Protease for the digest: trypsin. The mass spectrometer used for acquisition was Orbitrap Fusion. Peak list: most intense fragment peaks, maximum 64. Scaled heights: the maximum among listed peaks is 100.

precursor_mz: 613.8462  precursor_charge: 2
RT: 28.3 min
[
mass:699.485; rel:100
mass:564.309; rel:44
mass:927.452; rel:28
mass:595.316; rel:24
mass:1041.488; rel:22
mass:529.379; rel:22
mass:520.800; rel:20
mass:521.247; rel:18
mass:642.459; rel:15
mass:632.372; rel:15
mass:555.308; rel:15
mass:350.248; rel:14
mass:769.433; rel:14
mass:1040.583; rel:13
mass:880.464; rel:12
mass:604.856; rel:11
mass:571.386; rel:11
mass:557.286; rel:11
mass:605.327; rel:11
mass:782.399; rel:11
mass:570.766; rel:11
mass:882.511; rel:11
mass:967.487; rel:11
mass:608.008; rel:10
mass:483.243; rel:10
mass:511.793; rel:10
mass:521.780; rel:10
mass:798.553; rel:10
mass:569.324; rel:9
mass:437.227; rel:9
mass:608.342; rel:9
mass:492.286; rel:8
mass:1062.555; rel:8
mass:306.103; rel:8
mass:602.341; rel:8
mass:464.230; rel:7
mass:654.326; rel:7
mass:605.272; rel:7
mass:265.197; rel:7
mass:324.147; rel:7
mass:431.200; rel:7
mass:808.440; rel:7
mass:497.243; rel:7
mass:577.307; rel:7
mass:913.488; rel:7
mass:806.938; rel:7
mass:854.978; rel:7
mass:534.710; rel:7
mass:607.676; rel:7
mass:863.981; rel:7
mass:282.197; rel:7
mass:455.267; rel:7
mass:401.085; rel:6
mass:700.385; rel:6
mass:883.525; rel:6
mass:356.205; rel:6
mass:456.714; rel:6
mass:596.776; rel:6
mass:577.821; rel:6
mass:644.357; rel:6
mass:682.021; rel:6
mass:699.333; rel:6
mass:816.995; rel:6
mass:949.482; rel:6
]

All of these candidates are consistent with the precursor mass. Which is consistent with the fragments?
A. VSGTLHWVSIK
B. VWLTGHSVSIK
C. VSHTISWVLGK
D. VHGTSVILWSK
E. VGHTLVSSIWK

VSGTLHWVSIK, candidate A. Tally of matched b and y ions: 10 for A, 3 for B, 3 for C, 1 for D and 1 for E.

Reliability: near certain
Interpreted peaks: int LHW = 437.227, y8 2+ = 492.286, y9-H2O 2+ = 511.793, y9 2+ = 520.800, y10-H2O 2+ = 555.308, y10 2+ = 564.309, b6-H2O = 577.307, b6 = 595.316, precursor-NH3 2+ = 605.327, y5 = 632.372, y6 = 769.433, b8 = 880.464, y7 = 882.511, b9-H2O = 949.482, b9 = 967.487, y9 = 1040.583, b10-H2O = 1062.555